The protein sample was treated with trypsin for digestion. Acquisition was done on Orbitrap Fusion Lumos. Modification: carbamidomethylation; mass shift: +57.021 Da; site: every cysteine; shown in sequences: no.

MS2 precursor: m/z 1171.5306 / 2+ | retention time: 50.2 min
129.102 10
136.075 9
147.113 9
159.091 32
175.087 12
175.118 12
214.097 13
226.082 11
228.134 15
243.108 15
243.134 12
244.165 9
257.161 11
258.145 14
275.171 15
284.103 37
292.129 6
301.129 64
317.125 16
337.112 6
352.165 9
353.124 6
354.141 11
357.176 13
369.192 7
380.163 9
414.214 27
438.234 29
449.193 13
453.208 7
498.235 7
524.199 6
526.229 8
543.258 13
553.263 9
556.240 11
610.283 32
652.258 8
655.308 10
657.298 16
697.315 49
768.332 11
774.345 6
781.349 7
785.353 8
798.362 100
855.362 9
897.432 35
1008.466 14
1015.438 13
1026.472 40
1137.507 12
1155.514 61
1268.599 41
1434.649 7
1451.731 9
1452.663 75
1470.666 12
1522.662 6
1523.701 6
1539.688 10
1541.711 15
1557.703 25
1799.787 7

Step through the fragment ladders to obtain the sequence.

The neutral mass of the precursor (m/z 1171.5306, 2+) is 2341.047 Da.

Stepping through the y ions from the C-terminus, beginning from water plus a proton (19.018):
y1 147.113: +128.095 = K
y2 275.171: +128.058 = Q
y3 438.234: +163.063 = Y
y4 553.263: +115.029 = D
y5 610.283: +57.020 = G
y6 697.315: +87.032 = S
y7 798.362: +101.047 = T
y8 897.432: +99.070 = V
y9 1026.472: +129.040 = E
y10 1155.514: +129.042 = E
y11 1268.599: +113.085 = L/I
y? 1470.666: +202.067 = a mass that would fit A + M, or D + S
y? 1557.703: +87.037 = S
Spacing between the final y ion and MH+: 784.35 = a stretch that the mass alone does not identify

From the N-terminus, the b series, with one proton (1.007) as its origin:
b2 301.129: +300.122 = a mass that would fit H + Y, or N + W
b3 414.214: +113.085 = L/I
b4 543.258: +129.044 = E
b5 657.298: +114.040 = N
b6 785.353: +128.055 = Q

The steps fix [gap 300.122]LENQS[gap 202.067]LEEVTSGDYQK, where a mass stands for residues that they leave open. L = Leu or Ile.

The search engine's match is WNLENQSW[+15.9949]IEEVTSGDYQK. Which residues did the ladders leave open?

WN weighs 300.122, for the gap of 300.122.
W[+15.9949] weighs 202.074, for the gap of 202.067.
The peptide's calculated mass is 2341.050 Da.

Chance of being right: 0.90
Marked peaks: 147.113 y1; 275.171 y2; 438.234 y3; 553.263 y4; 610.283 y5; 697.315 y6; 798.362 y7; 897.432 y8; 1026.472 y9; 1155.514 y10; 1268.599 y11; 1470.666 y12; 1557.703 y13; 301.129 b2; 414.214 b3; 543.258 b4; 657.298 b5; 785.353 b6; 129.102 y1-18; 257.161 y2-18; 258.145 y2-17; 1008.466 y9-18; 1137.507 y10-18; 1452.663 y12-18; 1539.688 y13-18; 284.103 b2-17; 526.229 b4-17; 768.332 b6-17; 855.362 b7-17; 228.134 internal NL; 243.108 internal NQ; 243.134 internal LE; 292.129 internal YQ; 357.176 internal NLE; 136.075 imm. Y; 159.091 imm. W